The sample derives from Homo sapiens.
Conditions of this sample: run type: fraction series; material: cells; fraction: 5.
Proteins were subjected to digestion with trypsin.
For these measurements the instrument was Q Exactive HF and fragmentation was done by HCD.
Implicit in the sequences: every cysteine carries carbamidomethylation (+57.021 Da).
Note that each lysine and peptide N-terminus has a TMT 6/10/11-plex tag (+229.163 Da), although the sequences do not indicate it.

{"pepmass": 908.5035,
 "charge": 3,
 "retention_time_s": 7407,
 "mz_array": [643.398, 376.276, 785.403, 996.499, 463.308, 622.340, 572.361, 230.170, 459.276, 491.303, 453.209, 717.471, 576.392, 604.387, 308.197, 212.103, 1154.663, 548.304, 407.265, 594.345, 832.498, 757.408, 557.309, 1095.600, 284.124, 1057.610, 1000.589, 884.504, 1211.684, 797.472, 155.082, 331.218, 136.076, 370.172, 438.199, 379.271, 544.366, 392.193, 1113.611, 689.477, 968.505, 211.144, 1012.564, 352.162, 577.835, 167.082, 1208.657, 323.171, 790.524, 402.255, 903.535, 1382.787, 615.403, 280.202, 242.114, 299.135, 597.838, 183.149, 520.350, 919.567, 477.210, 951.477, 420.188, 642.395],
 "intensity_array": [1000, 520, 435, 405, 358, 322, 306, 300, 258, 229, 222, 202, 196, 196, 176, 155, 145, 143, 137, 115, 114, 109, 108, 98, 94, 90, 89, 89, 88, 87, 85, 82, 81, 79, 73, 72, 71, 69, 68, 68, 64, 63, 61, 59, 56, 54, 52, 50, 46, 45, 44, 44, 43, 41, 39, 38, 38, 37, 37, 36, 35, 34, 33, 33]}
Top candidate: TAGYYPNPPLVLSSDETLISK [99%]
PTMs: only the fixed ones
Precursor mass error: +1.9 ppm
Explained intensity: 45%
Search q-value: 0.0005
Source protein: 5'-nucleotidase domain-containing protein 1 (NT5DC1, Q5TFE4)
Residues: 435-455
Peak assignments:
376.276 → y_1
463.308 → y_2
576.392 → y_3
689.477 → y_4
790.524 → y_5
919.567 → y_6
1208.657 → y_9
331.218 → b_1
402.255 → b_2
459.276 → b_3
622.340 → b_4
785.403 → b_5
996.499 → b_7
594.345 → a_4
757.408 → a_5
968.505 → a_7
308.197 → internal PPL
407.265 → internal PPLV
520.350 → internal PPLVL
136.076 → imm(Y)
230.170 → intact tag